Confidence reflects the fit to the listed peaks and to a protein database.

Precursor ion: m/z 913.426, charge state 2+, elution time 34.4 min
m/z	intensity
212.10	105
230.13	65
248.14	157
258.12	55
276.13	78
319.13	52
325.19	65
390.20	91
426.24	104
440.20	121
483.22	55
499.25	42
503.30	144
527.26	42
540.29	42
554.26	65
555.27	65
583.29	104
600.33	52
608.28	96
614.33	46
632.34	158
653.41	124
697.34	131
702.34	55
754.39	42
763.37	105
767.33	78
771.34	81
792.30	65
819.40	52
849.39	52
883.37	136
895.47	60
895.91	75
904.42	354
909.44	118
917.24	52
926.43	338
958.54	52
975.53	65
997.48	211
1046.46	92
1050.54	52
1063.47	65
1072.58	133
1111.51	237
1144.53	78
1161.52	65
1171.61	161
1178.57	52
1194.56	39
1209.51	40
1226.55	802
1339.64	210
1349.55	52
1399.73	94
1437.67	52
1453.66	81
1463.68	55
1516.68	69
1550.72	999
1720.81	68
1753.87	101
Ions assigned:
1550.72	y14
1226.55	y11
904.42	precursor-18(2+)
926.43	y8
1111.51	y10
997.48	y9
1339.64	y12
632.34	y6
248.14	a2
503.30	y5
883.37	b8-17
697.34	b6-18
909.44	y8-17
212.10	int. PN
763.37	y7
583.29	b5-17
1046.46	b9-17
390.20	y4
1453.66	y13
276.13	b2
767.33	y14-17(2+)
554.26	int. PNIDN
1063.47	b9
325.19	int. PNI
258.12	b2-18
600.33	b5
849.39	y15(2+)
614.33	y6-18
499.25	y9(2+)
1209.51	y11-17
1194.56	b10
Best match: QFPNIDNAYMELGTGR [firm]
PTMs: none; Elemental formula: C79H120N22O26S; Explained intensity: 69%; Bond coverage: 12 of 15; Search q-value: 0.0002

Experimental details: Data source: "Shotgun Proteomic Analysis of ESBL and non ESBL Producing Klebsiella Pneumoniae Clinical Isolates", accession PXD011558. The origin of the sample is Klebsiella pneumoniae subsp. pneumoniae KP5-1. Cleavage enzyme: trypsin. Instrument of acquisition: TripleTOF 5600.